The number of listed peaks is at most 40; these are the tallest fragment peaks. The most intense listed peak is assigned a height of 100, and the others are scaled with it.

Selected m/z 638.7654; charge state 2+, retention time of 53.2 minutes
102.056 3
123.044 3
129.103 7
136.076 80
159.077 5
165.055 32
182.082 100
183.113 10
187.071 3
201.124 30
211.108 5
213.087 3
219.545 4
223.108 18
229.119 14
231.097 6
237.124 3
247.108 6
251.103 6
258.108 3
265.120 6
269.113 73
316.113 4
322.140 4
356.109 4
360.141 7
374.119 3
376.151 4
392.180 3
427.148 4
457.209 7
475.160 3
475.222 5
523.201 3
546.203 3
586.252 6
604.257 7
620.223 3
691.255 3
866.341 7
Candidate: EVYTEEDAASY
Confidence: 0.99
PTMs: none; Monoisotopic mass: 1275.5143 Da; Backbone bonds with an ion: 5 of 10; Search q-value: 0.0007; Observed mass: 1275.516 Da
Marked peaks: 182.082 y1; 269.113 y2; 229.119 b2; 392.180 b3; 866.341 b7; 251.103 y2-H2O; 322.140 y3-H2O; 211.108 b2-H2O; 475.222 b4-H2O; 604.257 b5-H2O; 102.056 a1; 201.124 a2; 159.077 int(AS); 187.071 int(DA); 213.087 int(TE-H2O); 231.097 int(TE); 237.124 int(YT-CO); 247.108 int(YT-H2O); 258.108 int(DAA); 265.120 int(YT); 316.113 int(EDA); 356.109 int(EED-H2O); 360.141 int(TEE); 374.119 int(EED); 523.201 int(YTEE); 136.076 Y immonium

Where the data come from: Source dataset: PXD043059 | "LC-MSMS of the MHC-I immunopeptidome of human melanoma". Sample source (organism): Homo sapiens. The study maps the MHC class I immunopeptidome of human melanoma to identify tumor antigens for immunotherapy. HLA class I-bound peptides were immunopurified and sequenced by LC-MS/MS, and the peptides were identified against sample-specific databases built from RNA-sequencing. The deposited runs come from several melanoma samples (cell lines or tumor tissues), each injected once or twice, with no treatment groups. Experimental condition: extract: MHC class I immunoprecipitated peptides. Take into account that no protease digestion was applied to these peptides. For these measurements the instrument was orbitrap.